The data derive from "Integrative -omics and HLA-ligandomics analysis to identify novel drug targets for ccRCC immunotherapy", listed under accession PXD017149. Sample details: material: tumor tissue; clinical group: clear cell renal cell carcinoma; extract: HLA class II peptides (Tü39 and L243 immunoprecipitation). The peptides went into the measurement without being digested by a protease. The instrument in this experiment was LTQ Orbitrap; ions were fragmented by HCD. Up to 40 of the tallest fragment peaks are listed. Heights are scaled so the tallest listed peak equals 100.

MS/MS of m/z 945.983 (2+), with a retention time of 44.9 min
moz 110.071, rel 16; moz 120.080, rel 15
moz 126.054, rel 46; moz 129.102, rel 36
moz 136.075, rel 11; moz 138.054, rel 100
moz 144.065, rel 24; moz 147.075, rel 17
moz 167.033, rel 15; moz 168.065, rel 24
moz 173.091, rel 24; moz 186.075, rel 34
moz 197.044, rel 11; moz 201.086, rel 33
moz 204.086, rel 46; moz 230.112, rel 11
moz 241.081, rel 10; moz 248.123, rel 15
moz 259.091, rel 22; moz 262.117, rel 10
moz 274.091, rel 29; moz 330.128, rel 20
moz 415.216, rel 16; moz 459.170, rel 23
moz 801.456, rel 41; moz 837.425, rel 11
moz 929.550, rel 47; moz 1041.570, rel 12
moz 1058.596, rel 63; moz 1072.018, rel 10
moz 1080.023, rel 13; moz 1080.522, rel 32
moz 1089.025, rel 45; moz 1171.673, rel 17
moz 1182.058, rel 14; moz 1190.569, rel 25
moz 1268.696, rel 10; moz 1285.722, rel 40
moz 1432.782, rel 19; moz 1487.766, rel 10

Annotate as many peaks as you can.
147.075 → y1+
248.123 → y2+
801.456 → y7+
929.550 → y8+
1058.596 → y9+
1171.673 → y10+
1285.722 → y11+
1432.782 → y12+
201.086 → b2+
330.128 → b3+
459.170 → b4+
230.112 → y2-H2O+
1041.570 → y9-NH3+
1268.696 → y11-NH3+
837.425 → y14-NH3++
173.091 → a2+
241.081 → internal-EE-H2O
259.091 → internal-EE
262.117 → internal-FN
120.080 → F immonium

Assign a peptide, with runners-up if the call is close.
AEEEFNIEKGRLVQTQ (almost certain, 99%)

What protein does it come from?
V-type proton ATPase subunit E 1 (ATP6V1E1, P36543), residues 34 to 49; number of other genes with the same peptide: 1.

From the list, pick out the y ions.
y1, y2, y7, y8, y9, y10, y11 and y12.

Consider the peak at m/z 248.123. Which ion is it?
The ion y2+ gives the peak at m/z 248.123; it corresponds to the last 2 residues (TQ), charge 1+.

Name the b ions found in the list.
b2, b3 and b4.